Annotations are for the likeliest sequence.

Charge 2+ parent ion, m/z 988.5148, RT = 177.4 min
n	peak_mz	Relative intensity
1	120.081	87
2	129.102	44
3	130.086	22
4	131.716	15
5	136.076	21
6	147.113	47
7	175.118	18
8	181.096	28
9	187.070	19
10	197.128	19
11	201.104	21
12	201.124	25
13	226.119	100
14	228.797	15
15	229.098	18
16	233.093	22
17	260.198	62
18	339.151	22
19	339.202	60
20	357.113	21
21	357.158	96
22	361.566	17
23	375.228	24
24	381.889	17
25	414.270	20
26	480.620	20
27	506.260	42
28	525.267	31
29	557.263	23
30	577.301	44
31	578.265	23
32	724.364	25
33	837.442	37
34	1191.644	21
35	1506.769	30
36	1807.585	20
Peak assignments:
120.081  Imm-F
129.102  y1-H2O+
130.086  y1-NH3+
147.113  y1+
187.070  internal-GE
201.104  a2+
226.119  internal-PQ
229.098  b2+
260.198  y2+
339.151  b3-H2O+
339.202  internal-PQL
357.158  b3+
375.228  y3+
506.260  y4+
525.267  internal-PQLGE
577.301  y5+
724.364  y6+
837.442  y7+
1506.769  y14+
Top hit: MPQLGEEGLALLFAMDIK, probability 99%
Bond coverage: 10 of 17 | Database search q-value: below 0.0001 | Species: Proteus mirabilis | Measured neutral mass: 1975.015 Da | Residues whose order the peaks leave open: M1-P2, G5-L11

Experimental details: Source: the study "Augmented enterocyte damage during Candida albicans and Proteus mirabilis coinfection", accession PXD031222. Species in the dataset: Candida albicans and Proteus mirabilis HI4320. The sample: strain: HI4320; medium: KBM cell culture medium; treatment: none (unconditioned medium); time: 5 h. Proteolytic enzyme: trypsin. Instrument used: Q Exactive HF.